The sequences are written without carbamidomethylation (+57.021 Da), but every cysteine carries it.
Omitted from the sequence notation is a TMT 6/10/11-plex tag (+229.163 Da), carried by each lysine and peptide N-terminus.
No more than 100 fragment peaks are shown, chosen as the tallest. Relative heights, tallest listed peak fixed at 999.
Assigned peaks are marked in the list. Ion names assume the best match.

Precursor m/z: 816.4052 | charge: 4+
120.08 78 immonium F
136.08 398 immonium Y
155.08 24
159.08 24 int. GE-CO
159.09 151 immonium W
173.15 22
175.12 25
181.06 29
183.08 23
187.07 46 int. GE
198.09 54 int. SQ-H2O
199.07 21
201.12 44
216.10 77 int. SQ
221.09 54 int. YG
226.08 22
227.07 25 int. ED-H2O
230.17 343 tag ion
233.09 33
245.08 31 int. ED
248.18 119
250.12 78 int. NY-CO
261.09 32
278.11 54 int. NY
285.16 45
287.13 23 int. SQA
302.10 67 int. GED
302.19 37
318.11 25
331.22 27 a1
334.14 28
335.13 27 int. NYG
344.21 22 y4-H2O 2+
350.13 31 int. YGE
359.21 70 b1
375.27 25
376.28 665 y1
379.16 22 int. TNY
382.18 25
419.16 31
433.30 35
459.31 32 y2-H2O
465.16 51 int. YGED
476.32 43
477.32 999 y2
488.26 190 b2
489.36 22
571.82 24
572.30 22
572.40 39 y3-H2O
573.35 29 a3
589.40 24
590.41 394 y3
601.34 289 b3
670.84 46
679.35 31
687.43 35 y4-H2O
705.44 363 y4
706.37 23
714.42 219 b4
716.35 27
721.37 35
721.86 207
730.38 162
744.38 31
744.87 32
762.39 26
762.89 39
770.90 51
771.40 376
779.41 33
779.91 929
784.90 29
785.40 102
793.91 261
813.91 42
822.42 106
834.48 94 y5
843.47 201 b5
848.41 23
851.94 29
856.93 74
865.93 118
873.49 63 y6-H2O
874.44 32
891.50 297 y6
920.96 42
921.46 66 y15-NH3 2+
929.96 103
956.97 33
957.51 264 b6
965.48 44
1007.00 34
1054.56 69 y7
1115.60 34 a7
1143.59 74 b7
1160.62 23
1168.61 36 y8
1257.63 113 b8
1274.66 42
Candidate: EEILENWNM(+15.99)FVGSQATNYGEDLTK
How sure: 0.99
Error: +0.3 ppm; Bond coverage: 16 of 23; Protein: Reticulocalbin-1 (RCN1, Q15293); Location: 303-326; Measured neutral mass: 3261.592 Da

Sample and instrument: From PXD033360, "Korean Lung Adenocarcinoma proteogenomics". Sampled organism(s): Homo sapiens. Conditions of this sample: material: lung tissue; clinical group: never-smoker lung adenocarcinoma without EGFR or ALK alteration; extract: tryptic peptides, high-pH reversed-phase fraction, global proteome; fraction: 1. Proteolysis: trypsin. Precursors were fragmented using HCD; instrument: Q Exactive.